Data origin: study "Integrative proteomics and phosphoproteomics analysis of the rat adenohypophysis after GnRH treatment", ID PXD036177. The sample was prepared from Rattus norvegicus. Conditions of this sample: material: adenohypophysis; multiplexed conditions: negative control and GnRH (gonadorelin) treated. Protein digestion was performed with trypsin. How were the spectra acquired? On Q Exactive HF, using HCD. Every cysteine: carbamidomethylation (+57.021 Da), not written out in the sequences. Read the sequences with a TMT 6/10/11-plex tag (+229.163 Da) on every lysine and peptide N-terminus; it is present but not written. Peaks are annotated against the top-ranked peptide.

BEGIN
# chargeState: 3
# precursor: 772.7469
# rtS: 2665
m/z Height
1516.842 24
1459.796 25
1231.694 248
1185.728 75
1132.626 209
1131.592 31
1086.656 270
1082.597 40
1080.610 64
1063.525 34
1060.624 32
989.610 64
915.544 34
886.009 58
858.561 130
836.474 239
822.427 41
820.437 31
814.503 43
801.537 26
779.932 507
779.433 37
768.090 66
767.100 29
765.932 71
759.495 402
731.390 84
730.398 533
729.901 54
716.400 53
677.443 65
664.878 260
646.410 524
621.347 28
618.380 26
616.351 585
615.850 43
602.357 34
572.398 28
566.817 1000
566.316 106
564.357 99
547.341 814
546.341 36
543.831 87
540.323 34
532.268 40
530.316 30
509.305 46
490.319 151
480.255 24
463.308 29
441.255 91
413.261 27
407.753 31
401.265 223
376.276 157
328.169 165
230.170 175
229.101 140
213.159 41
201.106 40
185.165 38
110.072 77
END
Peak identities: nothing assigned
Best candidate: unidentified
Precursor neutral mass: 2315.219 Da